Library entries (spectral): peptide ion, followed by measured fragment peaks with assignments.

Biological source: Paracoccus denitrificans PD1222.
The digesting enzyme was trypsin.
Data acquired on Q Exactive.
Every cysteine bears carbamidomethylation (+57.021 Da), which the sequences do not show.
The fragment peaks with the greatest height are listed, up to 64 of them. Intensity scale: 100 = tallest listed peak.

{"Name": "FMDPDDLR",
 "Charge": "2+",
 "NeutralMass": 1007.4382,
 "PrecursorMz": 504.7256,
 "mzs": [70.066, 72.082, 84.045, 84.082, 86.097, 88.040, 101.072, 102.055, 104.053, 110.072, 120.081, 127.087, 129.103, 136.076, 147.113, 157.134, 158.096, 167.055, 169.097, 175.119, 185.092, 185.129, 185.165, 187.108, 195.088, 201.124, 203.118, 213.087, 215.103, 229.118, 231.113, 247.075, 249.160, 251.121, 262.090, 262.151, 265.118, 271.177, 277.155, 279.116, 288.203, 293.113, 299.063, 300.062, 304.162, 308.158, 328.114, 392.182, 394.145, 403.231, 406.199, 441.198, 474.267, 518.258, 523.299, 598.282, 602.329, 615.310, 713.312, 726.341, 730.337, 793.367, 839.428, 861.375],
 "intensities": [12, 13, 2, 4, 30, 2, 3, 2, 7, 9, 100, 2, 5, 11, 2, 3, 5, 3, 2, 19, 3, 2, 2, 17, 4, 2, 93, 2, 2, 4, 2, 4, 9, 71, 2, 2, 4, 3, 7, 10, 60, 26, 3, 2, 2, 6, 5, 4, 6, 12, 2, 1, 4, 4, 3, 2, 3, 88, 2, 5, 26, 7, 2, 8],
 "ann": ["P immonium", "", "", "", "L/I immonium", "D immonium", "", "", "M immonium", "", "F immonium", "", "", "", "", "", "", "", "", "y1", "int. DP-CO", "", "", "", "", "", "", "int. DP", "", "", "", "int. MD", "", "a2", "", "", "", "y2-NH3", "", "b2", "y2", "", "", "", "", "y5^2", "int. DPD", "", "b3", "y3", "", "int. PDDL", "", "y4", "", "y5-NH3", "", "y5", "y6-NH3", "", "y6", "", "", "y7"]}
ID confidence: almost certain

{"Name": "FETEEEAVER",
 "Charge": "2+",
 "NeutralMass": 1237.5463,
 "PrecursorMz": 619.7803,
 "mzs": [86.097, 102.056, 103.055, 110.072, 112.087, 120.081, 145.097, 158.092, 173.092, 175.119, 185.092, 186.091, 195.077, 199.144, 201.123, 203.103, 213.088, 231.096, 231.113, 241.082, 249.124, 258.144, 259.092, 277.118, 287.131, 304.162, 324.119, 326.146, 327.149, 342.128, 360.152, 378.167, 403.231, 471.176, 473.225, 474.267, 489.190, 556.285, 585.302, 602.272, 603.311, 610.772, 714.342, 725.351, 732.352, 843.387, 861.394, 918.415, 939.489, 944.432, 962.443, 1068.526, 1073.474, 1091.483],
 "intensities": [3, 11, 2, 2, 2, 100, 3, 2, 3, 21, 2, 9, 2, 2, 2, 10, 7, 12, 1, 2, 72, 2, 2, 43, 1, 8, 2, 2, 2, 3, 5, 6, 7, 2, 1, 15, 2, 8, 2, 2, 16, 2, 4, 4, 30, 4, 19, 2, 2, 3, 64, 2, 5, 7],
 "ann": ["", "E immonium", "", "", "R-NH3 immonium", "F immonium", "", "y1-NH3", "", "y1", "", "", "", "", "", "int. ET-CO", "int. ET-H2O", "int. ET", "", "int. EE-H2O", "a2", "", "int. EE", "b2", "", "y2", "", "", "", "", "b3-H2O", "b3", "y3", "", "", "y4", "", "", "y5-H2O", "", "y5", "parent-H2O^2", "y6-H2O", "", "y6", "y7-H2O", "y7", "", "", "y8-H2O", "y8", "", "y9-H2O", "y9"]}
ID confidence: almost certain

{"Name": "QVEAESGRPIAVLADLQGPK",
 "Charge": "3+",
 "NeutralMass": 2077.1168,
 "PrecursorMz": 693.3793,
 "mzs": [147.113, 155.082, 155.118, 173.129, 182.129, 183.079, 183.113, 200.140, 201.087, 201.124, 210.124, 211.108, 226.155, 228.135, 244.166, 248.162, 300.156, 301.188, 312.156, 339.167, 340.150, 357.176, 410.202, 411.189, 412.227, 420.204, 429.248, 471.290, 539.245, 542.330, 560.794, 561.289, 582.336, 610.326, 657.357, 667.367, 681.383, 681.706, 683.922, 687.377, 711.376, 717.925, 728.394, 759.901, 761.440, 810.439, 816.957, 825.962, 840.384, 841.482, 861.481, 916.997, 926.003, 940.547, 975.535, 980.550, 1011.585, 1050.524, 1065.647, 1066.651, 1121.560, 1220.628, 1221.707, 1309.675],
 "intensities": [8, 5, 7, 7, 43, 4, 61, 63, 19, 6, 26, 27, 6, 20, 21, 5, 5, 39, 4, 14, 31, 9, 5, 12, 5, 6, 8, 4, 4, 28, 4, 5, 5, 5, 18, 4, 5, 6, 5, 89, 4, 15, 40, 12, 52, 5, 7, 43, 6, 29, 56, 11, 100, 11, 8, 5, 8, 5, 5, 8, 16, 11, 15, 8],
 "ann": ["y1", "int. GP", "", "", "", "int. EA-H2O", "", "a2", "int. EA", "", "b2-H2O", "b2-NH3", "y2-H2O", "b2", "y2", "", "int. VEA", "y3", "", "b3-H2O", "b3-NH3", "b3", "b4-H2O", "b4-NH3", "", "b8-H2O^2", "y4", "", "b5-H2O", "y5", "b11-H2O^2", "b11-NH3^2", "", "b12-H2O^2", "y6", "", "", "", "", "parent-H2O^3", "", "y14^2", "y7", "b15-H2O^2", "y15^2", "", "y16-H2O^2", "y16^2", "b8-NH3", "y8", "y17^2", "y18-H2O^2", "y18^2", "y9", "y19^2", "", "y10", "b10-NH3", "", "", "b11-NH3", "b12-NH3", "", ""]}
ID confidence: almost certain

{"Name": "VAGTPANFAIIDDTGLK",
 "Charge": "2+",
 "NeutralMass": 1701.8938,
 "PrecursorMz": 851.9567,
 "mzs": [120.081, 129.103, 131.082, 141.103, 143.119, 147.113, 159.076, 169.098, 171.113, 175.119, 228.134, 238.120, 268.652, 283.141, 283.172, 284.162, 301.188, 311.173, 329.184, 418.266, 430.209, 484.217, 501.246, 533.295, 614.331, 648.322, 679.348, 687.867, 761.401, 762.954, 842.436, 873.336, 874.490, 945.534, 1023.565, 1092.593, 1206.639, 1207.660, 1278.673, 1374.732],
 "intensities": [38, 9, 8, 11, 31, 10, 12, 41, 80, 14, 39, 9, 9, 50, 10, 16, 13, 12, 19, 50, 12, 10, 15, 34, 15, 85, 11, 13, 74, 11, 12, 10, 50, 63, 11, 45, 28, 17, 14, 100],
 "ann": ["F immonium", "y1-H2O", "int. GT-CO", "int. PA-CO", "a2", "y1", "int. GT", "int. PA", "b2", "", "b3", "", "", "int. PAN", "", "", "a4", "b4-H2O", "b4", "y4", "int. PANF", "", "int. PANFA", "y5", "int. PANFAI", "y6", "y13-NH3^2", "y13^2", "y7", "", "", "", "y8", "y9", "", "y10", "y11", "", "", "y13"]}
ID confidence: almost certain

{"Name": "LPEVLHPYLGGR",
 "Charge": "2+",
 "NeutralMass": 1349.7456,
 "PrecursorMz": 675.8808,
 "mzs": [101.072, 102.056, 104.054, 110.072, 120.081, 129.103, 136.076, 147.114, 157.098, 169.134, 175.119, 183.149, 185.093, 185.165, 197.129, 199.109, 200.140, 204.135, 211.144, 213.160, 217.137, 226.120, 227.103, 229.118, 245.132, 251.151, 284.199, 289.164, 298.178, 319.162, 322.179, 326.172, 340.187, 350.221, 400.218, 402.249, 411.263, 414.238, 432.245, 439.256, 506.291, 524.342, 525.353, 548.322, 552.342, 565.311, 570.812, 576.315, 619.339, 648.330, 658.364, 661.404, 662.362, 666.879, 667.379, 670.426, 689.401, 799.422, 912.506, 933.405, 1011.575, 1114.499, 1140.621, 1237.671],
 "intensities": [2, 2, 2, 20, 8, 19, 2, 4, 4, 5, 12, 14, 4, 17, 2, 6, 5, 17, 18, 9, 7, 2, 23, 4, 15, 7, 2, 4, 4, 20, 6, 32, 21, 2, 9, 2, 12, 4, 16, 35, 9, 11, 2, 6, 8, 6, 2, 13, 44, 6, 2, 7, 100, 6, 6, 6, 11, 54, 26, 2, 10, 2, 14, 4],
 "ann": ["", "E immonium", "", "H immonium", "", "", "Y immonium", "", "", "", "y1", "a2", "", "int. VL-CO", "", "int. PE-CO", "", "", "b2", "int. VL", "", "", "int. PE", "int. EV", "", "int. LH", "", "y3", "", "", "b3-H2O", "int. PEV", "b3", "int. VLH", "y7^2", "y4", "a4", "", "", "b4", "y9^2", "a5", "", "", "b5", "y5", "y10^2", "int. PEVLH", "y11^2", "", "", "a6", "y6", "parent-H2O^2", "parent-H2O^2 M+1", "", "b6", "y7", "y8", "", "y9", "", "y10", "y11"]}
ID confidence: almost certain

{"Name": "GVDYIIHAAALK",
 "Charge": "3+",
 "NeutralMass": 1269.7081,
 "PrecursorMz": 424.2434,
 "mzs": [104.053, 110.072, 120.081, 129.103, 130.086, 136.076, 147.113, 157.097, 166.062, 175.105, 175.121, 185.092, 187.108, 199.181, 203.103, 209.104, 214.118, 215.103, 217.137, 219.150, 223.156, 249.124, 249.160, 249.674, 251.103, 251.147, 260.197, 262.130, 272.125, 277.118, 277.155, 279.098, 280.141, 305.688, 322.188, 331.235, 351.178, 362.230, 364.235, 384.203, 392.182, 393.227, 402.272, 406.226, 417.246, 418.770, 436.270, 464.263, 473.308, 498.340, 557.818, 561.303, 577.346, 601.367, 602.370, 610.368, 642.325, 645.408, 674.383, 713.362, 723.451, 784.399, 836.539, 855.431],
 "intensities": [2, 9, 36, 100, 11, 9, 11, 17, 1, 3, 3, 2, 9, 3, 2, 3, 2, 1, 3, 1, 2, 6, 3, 2, 29, 3, 2, 2, 1, 5, 2, 20, 3, 6, 1, 2, 4, 4, 1, 2, 7, 2, 5, 2, 1, 2, 2, 8, 8, 8, 3, 3, 5, 1, 2, 13, 2, 6, 3, 2, 13, 2, 5, 3],
 "ann": ["", "H immonium", "", "a2", "y1-NH3", "Y immonium", "y1", "b2", "", "", "", "", "int. VD-CO", "", "", "int. HA", "int. AAA", "int. VD", "", "", "", "", "int. YI-CO", "", "int. DY-CO", "", "y2", "", "b3", "", "int. YI", "int. DY", "int. HAA", "y6^2", "int. IHA", "y3", "int. HAAA", "y7^2", "int. IIH", "", "int. DYI", "int. IHAA", "y4", "", "", "y8^2", "", "", "y5", "", "y10^2", "", "", "", "", "y6", "", "", "", "", "y7", "", "y8", ""]}
ID confidence: almost certain